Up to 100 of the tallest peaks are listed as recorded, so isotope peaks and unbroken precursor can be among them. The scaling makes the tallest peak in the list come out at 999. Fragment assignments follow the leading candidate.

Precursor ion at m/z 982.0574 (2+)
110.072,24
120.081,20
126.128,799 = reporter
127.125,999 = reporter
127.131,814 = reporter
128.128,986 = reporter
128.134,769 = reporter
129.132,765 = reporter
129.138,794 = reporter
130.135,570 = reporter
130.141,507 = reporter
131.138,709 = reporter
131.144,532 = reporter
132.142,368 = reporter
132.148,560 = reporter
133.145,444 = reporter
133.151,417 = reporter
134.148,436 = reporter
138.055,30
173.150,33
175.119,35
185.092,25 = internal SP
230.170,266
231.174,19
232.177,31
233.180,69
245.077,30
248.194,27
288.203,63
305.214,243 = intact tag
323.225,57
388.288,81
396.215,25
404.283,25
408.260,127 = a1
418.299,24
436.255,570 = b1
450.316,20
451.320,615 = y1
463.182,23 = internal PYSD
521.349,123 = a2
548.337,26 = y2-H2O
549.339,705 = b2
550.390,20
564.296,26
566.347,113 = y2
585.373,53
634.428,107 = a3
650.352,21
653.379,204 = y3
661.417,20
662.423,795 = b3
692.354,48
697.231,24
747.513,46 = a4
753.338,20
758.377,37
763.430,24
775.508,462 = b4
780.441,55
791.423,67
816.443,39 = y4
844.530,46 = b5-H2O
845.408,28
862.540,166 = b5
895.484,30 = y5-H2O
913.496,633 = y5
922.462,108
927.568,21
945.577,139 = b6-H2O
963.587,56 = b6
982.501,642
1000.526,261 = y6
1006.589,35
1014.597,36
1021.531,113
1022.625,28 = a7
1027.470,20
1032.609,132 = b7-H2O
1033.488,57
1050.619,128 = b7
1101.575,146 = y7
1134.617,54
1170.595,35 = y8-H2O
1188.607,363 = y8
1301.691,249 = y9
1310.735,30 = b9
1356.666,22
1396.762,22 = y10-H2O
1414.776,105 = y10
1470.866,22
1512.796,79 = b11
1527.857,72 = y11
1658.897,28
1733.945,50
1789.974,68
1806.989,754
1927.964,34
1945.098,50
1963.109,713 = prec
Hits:
* (tmtpro)-MLIISTSPYSDK(tmtpro) | 0.99
Calculated monoisotopic mass: 1962.0993 Da
From protein: RuvB-like helicase (RUVBL2, A0A9F2NH56)
Location: 353-364

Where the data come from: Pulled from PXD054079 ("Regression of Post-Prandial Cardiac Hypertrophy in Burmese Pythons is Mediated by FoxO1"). Organism(s): Python bivittatus. Protease: trypsin. Acquired on Q Exactive HF-X. These are deconvoluted peaks, so an ion of higher charge, the precursor included, can appear at its 1+ m/z.